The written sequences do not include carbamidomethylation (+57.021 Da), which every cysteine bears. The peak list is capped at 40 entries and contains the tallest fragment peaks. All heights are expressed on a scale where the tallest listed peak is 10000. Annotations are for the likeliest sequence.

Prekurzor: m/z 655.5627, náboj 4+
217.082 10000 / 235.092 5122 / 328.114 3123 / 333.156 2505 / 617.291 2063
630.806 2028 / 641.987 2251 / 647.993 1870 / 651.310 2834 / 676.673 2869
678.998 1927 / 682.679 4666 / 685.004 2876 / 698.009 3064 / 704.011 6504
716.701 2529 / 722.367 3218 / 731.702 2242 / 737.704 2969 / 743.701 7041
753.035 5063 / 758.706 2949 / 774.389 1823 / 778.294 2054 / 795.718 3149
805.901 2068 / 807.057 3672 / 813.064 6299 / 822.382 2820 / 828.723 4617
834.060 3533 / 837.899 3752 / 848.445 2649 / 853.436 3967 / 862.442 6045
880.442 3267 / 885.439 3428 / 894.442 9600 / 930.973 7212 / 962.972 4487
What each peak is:
* 235.092 = y(2) +DT
* 778.294 = b(6)
* 837.899 = b(13)(2+)
* 894.442 = b(14)(2+) +I
* 962.972 = b(15)(2+) +H
* 685.004 = b(16)(3+) +Q
* 704.011 = b(17)(3+) +G
* 753.035 = b(18)(3+) +F
* 795.718 = b(19)(3+) +Q
* 834.060 = b(20)(3+) +D
* 217.082 = y(2)-H2O
* 885.439 = b(14)-H2O(2+)
* 651.310 = prec-NH3(4+)
* 333.156 = internal QGF
Possible peptides:
  EM[Oxidation]EKEDRRYNPPIIHQGFQDT - 0.90
Elemental formula: C112H171N33O38S
Theoretical neutral mass: 2618.2183 Da
Matched intensity: 42%
Protein's organism: Mus musculus
Order taken from the database: E1-D6, R7-I13

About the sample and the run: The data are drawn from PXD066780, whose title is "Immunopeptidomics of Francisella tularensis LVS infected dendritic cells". No protease digestion was performed before the peptides were measured. Measured on Q Exactive.